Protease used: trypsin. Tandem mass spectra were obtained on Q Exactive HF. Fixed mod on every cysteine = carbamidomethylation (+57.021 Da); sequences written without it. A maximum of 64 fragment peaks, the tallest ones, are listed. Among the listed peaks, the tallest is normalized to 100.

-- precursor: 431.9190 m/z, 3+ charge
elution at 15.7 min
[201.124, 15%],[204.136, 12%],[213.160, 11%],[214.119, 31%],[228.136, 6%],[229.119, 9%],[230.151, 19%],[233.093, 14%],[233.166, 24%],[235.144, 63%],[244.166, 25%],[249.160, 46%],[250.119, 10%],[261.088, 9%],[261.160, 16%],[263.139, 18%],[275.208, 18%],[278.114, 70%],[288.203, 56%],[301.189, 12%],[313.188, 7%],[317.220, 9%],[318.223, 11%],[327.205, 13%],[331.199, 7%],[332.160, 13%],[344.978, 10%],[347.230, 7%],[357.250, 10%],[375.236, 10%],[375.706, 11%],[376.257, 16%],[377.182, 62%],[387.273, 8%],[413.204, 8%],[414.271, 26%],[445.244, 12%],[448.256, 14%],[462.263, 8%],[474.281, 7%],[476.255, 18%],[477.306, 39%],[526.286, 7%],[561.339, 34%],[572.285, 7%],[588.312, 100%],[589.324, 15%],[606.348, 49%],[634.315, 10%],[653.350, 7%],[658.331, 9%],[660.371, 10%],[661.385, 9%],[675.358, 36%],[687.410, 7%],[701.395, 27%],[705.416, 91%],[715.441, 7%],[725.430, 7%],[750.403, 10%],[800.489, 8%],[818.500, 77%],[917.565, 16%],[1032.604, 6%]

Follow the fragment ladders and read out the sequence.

The precursor ion at m/z 431.9190 carries charge 3+, so its neutral mass is 1292.735 Da.

Reading from the C-terminal end, the y series starts at water plus a proton (19.018):
y2 275.208: +256.190 = tentatively K + K
y3 376.257: +101.049 = T
y4 477.306: +101.049 = T
y5 606.348: +129.042 = E
y6 705.416: +99.068 = V
y7 818.500: +113.084 = L/I
y8 917.565: +99.065 = V
How far from the last y ion to MH+? 376.18 = a gap, not read here

Here is the b series, read from the N-terminus and starting from a proton (1.007):
b2 263.139: +262.132 = a gap that may be V + Y (this step gives no order)
b3 377.182: +114.043 = N
b4 476.255: +99.073 = V

Result: <262.132>NVLVETT<256.190>, incomplete where a mass is shown. Read L as L or I.

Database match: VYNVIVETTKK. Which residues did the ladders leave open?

VY accounts for the 262.132 gap (calc. 262.132).
KK accounts for the 256.190 gap (calc. 256.190).
The peptide's calculated mass is 1292.734 Da.

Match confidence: almost certain
Assigned peaks: [(230.15, "y4-H2O++"), (235.14, "a2"), (263.14, "b2"), (275.21, "y2"), (313.19, "internal-TTK-H2O"), (327.21, "internal-NVI"), (331.20, "internal-TTK"), (376.26, "y3"), (377.18, "b3"), (448.26, "a4"), (476.26, "b4"), (477.31, "y4"), (606.35, "y5"), (687.41, "y6-H2O"), (705.42, "y6"), (800.49, "y7-H2O"), (818.50, "y7"), (917.57, "y8")]